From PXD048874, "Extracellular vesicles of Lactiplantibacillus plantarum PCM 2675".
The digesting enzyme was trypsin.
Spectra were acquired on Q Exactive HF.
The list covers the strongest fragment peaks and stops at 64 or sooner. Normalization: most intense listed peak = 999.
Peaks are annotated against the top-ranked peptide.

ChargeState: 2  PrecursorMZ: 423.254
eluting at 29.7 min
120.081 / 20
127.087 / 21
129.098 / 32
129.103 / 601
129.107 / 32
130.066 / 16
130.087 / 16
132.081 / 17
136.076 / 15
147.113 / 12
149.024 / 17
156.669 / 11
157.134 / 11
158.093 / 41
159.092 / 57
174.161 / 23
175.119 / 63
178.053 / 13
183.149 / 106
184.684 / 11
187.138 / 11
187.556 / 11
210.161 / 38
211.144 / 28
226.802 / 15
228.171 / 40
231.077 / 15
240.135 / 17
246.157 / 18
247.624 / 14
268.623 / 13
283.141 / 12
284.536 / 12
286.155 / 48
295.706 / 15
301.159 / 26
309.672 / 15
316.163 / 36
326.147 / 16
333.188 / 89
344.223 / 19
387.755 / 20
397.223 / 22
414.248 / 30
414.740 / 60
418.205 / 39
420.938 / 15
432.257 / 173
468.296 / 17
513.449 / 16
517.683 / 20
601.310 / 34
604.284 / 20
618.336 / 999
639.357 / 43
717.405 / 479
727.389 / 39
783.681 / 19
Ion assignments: y1 = 175.12, y2 = 246.16, y3 = 333.19, y4 = 432.26, y5 = 618.34, y5++ = 309.67, y6 = 717.41, b2 = 228.17, b3 = 414.25, y1-NH3 = 158.09, y3-NH3 = 316.16, y5-NH3 = 601.31, y5-NH3++ = 301.16, b2-H2O = 210.16, b2-NH3 = 211.14, b3-NH3 = 397.22, parent-NH3++ = 414.74, int VW = 286.16, imm. W = 159.09
Best match: KVWVSAR (confidence 99%)
PTMs: none | Matched intensity: 62% | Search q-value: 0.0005 | Source protein: Large ribosomal subunit protein bL28 (rpmB, Q88WK6) | Measured neutral mass: 844.493 Da | Residues the ladder does not order: none